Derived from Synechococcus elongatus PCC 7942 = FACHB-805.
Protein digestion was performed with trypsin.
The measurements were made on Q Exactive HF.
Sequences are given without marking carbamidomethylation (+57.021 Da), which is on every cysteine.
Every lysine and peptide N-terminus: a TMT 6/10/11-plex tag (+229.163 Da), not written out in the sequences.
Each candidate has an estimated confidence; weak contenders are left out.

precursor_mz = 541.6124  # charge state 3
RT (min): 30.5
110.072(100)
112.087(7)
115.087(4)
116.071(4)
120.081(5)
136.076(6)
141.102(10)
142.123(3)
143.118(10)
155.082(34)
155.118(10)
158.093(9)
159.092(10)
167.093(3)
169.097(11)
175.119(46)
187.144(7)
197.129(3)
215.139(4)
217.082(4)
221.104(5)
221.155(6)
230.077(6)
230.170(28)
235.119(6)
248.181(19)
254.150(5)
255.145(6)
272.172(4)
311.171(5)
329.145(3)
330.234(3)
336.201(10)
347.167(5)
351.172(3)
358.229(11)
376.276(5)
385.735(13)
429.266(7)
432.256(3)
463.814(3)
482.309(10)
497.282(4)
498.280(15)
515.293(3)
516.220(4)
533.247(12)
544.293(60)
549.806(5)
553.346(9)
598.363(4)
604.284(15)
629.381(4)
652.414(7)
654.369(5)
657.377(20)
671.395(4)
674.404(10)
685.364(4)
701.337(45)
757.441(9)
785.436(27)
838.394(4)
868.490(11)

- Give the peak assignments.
  175.119 [y1 +R], 347.167 [y3 +GD], 533.247 [y4 +W], 604.284 [y5 +A], 701.337 [y6 +P], 351.172 [y6²⁺], 838.394 [y7 +H], 358.229 [b1 +Q], 429.266 [b2 +A], 544.293 [b3 +D], 657.377 [b4 +L], 785.436 [b5 +Q], 158.093 [y1-NH3], 516.220 [y4-NH3], 330.234 [a1], 629.381 [a4], 757.441 [a5], 141.102 [internal PA-CO], 169.097 [internal PA], 235.119 [internal HP], 110.072 [imm. H], 112.087 [imm. R-NH3], 159.092 [imm. W], 230.170 [intact tag]

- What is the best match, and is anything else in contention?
  QADLQHPAWGDR
Reliability: 99%

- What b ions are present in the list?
  b1, b2, b3, b4 and b5.

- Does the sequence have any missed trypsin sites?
  None.

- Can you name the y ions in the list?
  y1, y3, y4, y5, y6 and y7.